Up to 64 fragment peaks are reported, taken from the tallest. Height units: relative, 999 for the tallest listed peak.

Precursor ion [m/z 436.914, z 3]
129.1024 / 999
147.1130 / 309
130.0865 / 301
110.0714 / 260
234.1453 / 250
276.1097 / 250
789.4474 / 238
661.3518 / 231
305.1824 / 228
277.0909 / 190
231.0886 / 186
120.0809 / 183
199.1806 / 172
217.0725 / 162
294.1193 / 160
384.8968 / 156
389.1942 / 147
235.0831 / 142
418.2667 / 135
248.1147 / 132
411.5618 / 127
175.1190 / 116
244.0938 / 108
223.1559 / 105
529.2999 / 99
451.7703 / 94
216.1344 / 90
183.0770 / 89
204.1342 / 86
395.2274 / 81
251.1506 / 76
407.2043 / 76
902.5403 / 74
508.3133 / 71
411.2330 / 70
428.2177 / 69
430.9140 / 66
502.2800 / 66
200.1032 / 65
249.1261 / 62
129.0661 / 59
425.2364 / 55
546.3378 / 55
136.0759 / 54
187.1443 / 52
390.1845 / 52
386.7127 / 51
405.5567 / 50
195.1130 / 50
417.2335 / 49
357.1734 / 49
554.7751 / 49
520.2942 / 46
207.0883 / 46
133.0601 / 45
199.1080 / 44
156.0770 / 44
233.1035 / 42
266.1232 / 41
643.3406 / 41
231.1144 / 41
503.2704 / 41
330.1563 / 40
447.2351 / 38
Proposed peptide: [Acetyl]-NHIIKDQLASK
Est. probability: 0.85
PTMs: acetylation on the N-terminus
Molecular formula: C57H97N17O18
Theoretical neutral mass: 1307.7197 Da
Matched intensity: 68%
Backbone bonds with an ion: 9 of 10
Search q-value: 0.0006
Source protein: Transforming growth factor-beta-induced protein ig-h3 (TGFBI, Q15582)
Order not shown by the fragments: D6-Q7
Annotation: 110.0714 = imm H, 129.0661 = a1, 129.1024 = y1-H2O, 130.0865 = y1-NH3, 147.1130 = y1, 216.1344 = y2-H2O, 223.1559 = internal HI-CO, 234.1453 = y2, 244.0938 = internal DQ, 251.1506 = internal HI, 266.1232 = a2, 276.1097 = b2-H2O, 277.0909 = b2-NH3, 294.1193 = b2, 305.1824 = y3, 384.8968 = y10+++, 386.7127 = y7-NH3++, 389.1942 = b3-H2O, 395.2274 = y7++, 407.2043 = b3, 418.2667 = y4, 428.2177 = internal DQLA, 430.9140 = prec-H2O+++, 451.7703 = y8++, 502.2800 = b4-H2O, 508.3133 = y9++, 520.2942 = b4, 529.2999 = y5-NH3, 643.3406 = y6-H2O, 661.3518 = y6, 789.4474 = y7, 902.5403 = y8

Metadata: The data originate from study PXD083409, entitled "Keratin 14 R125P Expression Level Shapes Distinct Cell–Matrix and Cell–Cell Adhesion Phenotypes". Material from Homo sapiens was analysed. Sample details: material: integrin adhesion complexes from keratinocytes; time: 72 h culture; extract: DTBP-crosslinked integrin adhesion complex isolation, in-gel trypsin digestion. The protein sample was treated with trypsin for digestion. MS/MS acquired on Q Exactive HF.